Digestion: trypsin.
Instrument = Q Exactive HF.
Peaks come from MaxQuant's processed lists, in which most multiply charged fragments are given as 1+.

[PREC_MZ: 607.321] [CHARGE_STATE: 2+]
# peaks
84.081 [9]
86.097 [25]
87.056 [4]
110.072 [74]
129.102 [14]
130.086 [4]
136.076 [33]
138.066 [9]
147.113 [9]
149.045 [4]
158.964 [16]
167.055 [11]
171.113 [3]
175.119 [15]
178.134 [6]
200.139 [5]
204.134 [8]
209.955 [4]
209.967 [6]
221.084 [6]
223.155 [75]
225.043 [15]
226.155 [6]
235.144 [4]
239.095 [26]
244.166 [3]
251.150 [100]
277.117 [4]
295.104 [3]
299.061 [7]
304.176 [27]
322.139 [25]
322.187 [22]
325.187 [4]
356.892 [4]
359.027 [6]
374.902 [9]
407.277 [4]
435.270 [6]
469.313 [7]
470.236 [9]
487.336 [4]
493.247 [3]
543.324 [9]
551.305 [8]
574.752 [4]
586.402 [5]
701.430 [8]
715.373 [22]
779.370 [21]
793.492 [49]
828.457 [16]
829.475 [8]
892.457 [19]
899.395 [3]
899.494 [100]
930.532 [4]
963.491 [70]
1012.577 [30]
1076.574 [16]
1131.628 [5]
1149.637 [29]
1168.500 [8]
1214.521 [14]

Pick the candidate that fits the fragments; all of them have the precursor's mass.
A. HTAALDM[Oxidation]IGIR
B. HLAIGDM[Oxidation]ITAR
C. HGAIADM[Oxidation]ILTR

Answer: B
b and y ion matches: 2 for A, 8 for B and 3 for C.

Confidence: firm
Explained peaks:
| m/z | ion |
|---|---|
| 86.097 | immonium L/I |
| 110.072 | immonium H |
| 171.113 | internal-IG |
| 175.119 | y1 |
| 223.155 | a2 |
| 251.150 | b2 |
| 304.176 | b3-H2O |
| 322.187 | b3 |
| 407.277 | a4 |
| 435.270 | b4 |
| 543.324 | y5-CH4SO |
| 715.373 | y7-CH4SO |
| 779.370 | y7 |
| 828.457 | y8-CH4SO |
| 892.457 | y8 |
| 899.494 | y9-CH4SO |
| 963.491 | y9 |
| 1012.577 | y10-CH4SO |
| 1076.574 | y10 |